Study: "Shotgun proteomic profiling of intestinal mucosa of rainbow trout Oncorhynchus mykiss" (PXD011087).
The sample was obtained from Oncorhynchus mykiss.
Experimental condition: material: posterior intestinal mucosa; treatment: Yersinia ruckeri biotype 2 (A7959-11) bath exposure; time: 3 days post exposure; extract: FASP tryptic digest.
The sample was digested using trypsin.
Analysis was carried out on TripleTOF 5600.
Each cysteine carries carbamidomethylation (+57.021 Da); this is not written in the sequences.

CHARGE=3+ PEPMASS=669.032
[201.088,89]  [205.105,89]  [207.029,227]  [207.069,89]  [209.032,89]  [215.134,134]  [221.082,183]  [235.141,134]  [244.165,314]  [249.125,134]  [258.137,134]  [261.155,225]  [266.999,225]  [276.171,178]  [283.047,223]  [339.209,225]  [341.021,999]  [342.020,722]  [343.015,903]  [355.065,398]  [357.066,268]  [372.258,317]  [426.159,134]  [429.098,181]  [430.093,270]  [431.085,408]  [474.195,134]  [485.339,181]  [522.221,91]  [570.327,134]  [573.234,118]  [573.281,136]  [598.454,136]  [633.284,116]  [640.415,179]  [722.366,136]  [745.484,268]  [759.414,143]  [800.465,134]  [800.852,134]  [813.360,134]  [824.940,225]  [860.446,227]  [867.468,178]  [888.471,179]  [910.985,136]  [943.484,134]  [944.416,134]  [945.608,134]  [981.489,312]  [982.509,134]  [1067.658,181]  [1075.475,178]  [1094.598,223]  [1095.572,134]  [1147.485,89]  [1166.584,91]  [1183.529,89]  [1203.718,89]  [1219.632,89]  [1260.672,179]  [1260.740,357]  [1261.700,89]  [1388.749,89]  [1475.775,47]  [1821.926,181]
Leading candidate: ALTAMEQGEESLFIIKPK
How sure: 99%
Next best: -
Modifications: none
Formula: C90H149N21O28S
Neutral mass: 2004.074 Da
Residues whose order the peaks leave open: A1-L2, E6-Q7, F13-I14, P17-K18
Matched peaks: {"244.165": "y2", "372.258": "y3", "485.339": "y4", "745.484": "y6", "945.608": "y8", "1203.718": "y10", "1260.740": "y11", "759.414": "y13++", "824.940": "y14++", "860.446": "y15++", "910.985": "y16++", "1147.485": "b11", "339.209": "b4-H2O"}